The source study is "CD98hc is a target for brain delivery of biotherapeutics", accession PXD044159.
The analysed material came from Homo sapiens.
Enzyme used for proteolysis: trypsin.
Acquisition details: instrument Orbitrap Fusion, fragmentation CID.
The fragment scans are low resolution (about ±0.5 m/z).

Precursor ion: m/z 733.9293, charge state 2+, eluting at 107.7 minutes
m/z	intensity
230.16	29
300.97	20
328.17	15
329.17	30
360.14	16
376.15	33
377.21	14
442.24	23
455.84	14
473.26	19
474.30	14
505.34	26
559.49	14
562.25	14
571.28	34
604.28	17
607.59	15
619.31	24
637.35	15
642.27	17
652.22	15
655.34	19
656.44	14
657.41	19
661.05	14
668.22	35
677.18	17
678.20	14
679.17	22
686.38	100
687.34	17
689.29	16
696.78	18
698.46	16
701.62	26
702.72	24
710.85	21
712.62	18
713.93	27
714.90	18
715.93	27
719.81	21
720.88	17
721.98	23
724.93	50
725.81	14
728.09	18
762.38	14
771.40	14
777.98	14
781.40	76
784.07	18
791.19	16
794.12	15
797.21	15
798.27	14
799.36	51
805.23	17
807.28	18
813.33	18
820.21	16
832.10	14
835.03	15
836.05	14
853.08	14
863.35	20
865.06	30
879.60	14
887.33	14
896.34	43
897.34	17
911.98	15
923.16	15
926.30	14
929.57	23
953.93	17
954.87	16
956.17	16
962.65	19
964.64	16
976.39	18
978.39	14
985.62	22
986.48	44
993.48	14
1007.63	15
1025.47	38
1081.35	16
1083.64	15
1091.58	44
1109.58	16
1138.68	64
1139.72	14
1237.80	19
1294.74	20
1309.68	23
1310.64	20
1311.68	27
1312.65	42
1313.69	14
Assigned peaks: b1 (329.17), y1 (376.15), b2 (442.24), y2 (505.34), b3 (571.28), y3 (668.22), b4 (686.38), b4+i (687.34), precursor-H2O^2 (724.93), y4 (781.40), b5 (799.36), y5 (896.34), y5+i (897.34), b6 (962.65), y6 (1025.47), b7 (1091.58), y7 (1138.68), y7+i (1139.72)
Potential peptides:
- (+229.16)-VIEDIYEK(+229.16) (confidence 99%)
Modified residues: a TMT 6/10/11-plex tag on the N-terminus and a TMT 6/10/11-plex tag on K8 | Elemental formula: C62[13C]8H113N11[15N]2O20 | Theoretical neutral mass: 1465.8434 Da | Precursor mass error: +0.4 ppm | Explained intensity: 32% | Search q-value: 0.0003 | Protein's organism: Homo sapiens | Precursor neutral mass: 1465.844 Da | Stretches of unproven order: none